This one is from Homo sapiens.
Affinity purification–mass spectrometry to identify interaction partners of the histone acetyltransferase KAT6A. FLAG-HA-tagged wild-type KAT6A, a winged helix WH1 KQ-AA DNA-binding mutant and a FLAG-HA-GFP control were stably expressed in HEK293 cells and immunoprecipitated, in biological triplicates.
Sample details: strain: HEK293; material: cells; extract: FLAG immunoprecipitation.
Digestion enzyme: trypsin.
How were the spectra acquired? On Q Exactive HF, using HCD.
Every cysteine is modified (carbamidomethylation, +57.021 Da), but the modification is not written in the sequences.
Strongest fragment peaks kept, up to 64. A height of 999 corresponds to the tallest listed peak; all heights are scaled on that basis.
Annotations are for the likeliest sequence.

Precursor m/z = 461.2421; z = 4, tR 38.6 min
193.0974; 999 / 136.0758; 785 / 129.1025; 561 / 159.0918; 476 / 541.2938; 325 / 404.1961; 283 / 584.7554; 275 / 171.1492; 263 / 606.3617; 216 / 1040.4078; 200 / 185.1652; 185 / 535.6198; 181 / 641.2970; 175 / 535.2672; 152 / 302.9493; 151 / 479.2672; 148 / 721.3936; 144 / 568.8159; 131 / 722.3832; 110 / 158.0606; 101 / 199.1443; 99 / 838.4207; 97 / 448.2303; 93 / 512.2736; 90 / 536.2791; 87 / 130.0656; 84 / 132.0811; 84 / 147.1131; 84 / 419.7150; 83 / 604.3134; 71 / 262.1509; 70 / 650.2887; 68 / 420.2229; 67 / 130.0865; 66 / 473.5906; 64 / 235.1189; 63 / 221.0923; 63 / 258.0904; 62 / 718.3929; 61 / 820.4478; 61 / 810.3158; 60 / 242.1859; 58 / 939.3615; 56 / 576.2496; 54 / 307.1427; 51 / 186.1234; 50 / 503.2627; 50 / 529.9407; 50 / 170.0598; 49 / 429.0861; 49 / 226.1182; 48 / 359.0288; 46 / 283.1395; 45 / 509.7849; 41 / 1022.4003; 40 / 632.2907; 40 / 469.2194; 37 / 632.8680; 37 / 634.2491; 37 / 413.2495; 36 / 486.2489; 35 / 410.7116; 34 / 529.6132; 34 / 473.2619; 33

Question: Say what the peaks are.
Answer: 193.0974: a2; 136.0758: immonium Y; 129.1025: y1-H2O; 159.0918: immonium W; 541.2938: y14+++; 404.1961: y3; 479.2672: y13+++; 568.8159: y10++; 838.4207: y7; 512.2736: y9++; 147.1131: y1; 419.7150: y7++; 604.3134: y5; 130.0865: y1-NH3; 235.1189: internal PH; 221.0923: b2; 258.0904: internal PC; 718.3929: y13++; 242.1859: internal KI; 307.1427: y2; 186.1234: internal GK; 503.2627: y4; 632.8680: y11++; 413.2495: internal GNKI; 486.2489: internal WGNK; 410.7116: y7-H2O++

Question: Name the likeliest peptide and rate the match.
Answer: {"GYWGNKIGKPHTVPCK": "99%"}
Probable second peptide in the scan: VLKTECDSWSR (3+, m/z 460.89): 262.1509: y2; 448.2303: y3; 650.2887: y5; 810.3158: y6; 939.3615: y7; 1040.4078: y8